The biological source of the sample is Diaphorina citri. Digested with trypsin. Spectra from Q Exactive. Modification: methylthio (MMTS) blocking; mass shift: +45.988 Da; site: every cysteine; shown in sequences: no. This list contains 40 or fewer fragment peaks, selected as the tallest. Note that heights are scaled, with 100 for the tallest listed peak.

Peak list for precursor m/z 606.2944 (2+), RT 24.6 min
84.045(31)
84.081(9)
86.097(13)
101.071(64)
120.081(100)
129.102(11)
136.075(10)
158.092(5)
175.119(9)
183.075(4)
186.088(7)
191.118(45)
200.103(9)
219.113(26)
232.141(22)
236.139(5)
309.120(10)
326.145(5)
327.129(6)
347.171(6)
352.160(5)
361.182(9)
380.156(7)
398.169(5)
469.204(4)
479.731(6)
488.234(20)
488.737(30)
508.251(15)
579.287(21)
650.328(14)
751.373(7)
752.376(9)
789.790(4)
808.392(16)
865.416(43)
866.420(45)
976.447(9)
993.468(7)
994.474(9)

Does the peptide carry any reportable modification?
No reportable modification.

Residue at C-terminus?
Arginine, R.

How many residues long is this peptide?
12 residues.

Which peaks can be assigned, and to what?
- 175.119: y1 +R
- 232.141: y2 +G
- 361.182: y3 +E
- 508.251: y4 +F
- 579.287: y5 +A
- 650.328: y6 +A
- 751.373: y7 +T
- 808.392: y8 +G
- 865.416: y9 +G
- 993.468: y10 +Q
- 219.113: b2 +FA
- 347.171: b3 +Q
- 158.092: y1-NH3
- 976.447: y10-NH3
- 488.234: y10-H2O^2+
- 191.118: a2
- 186.088: int(QG)
- 200.103: int(AQ)
- 84.045: E-H2O immonium
- 101.071: Q immonium
- 120.081: F immonium
- 866.420: y9 13C

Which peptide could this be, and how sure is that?
FAQGGTAAFEGR
P(correct): 99%
Also possible: none

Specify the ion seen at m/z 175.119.
The ion y1 gives the peak at m/z 175.119; it corresponds to the last residue (R), charge 1+.

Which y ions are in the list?
y1, y2, y3, y4, y5, y6, y7, y8, y9 and y10.

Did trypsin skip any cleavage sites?
Count: 0.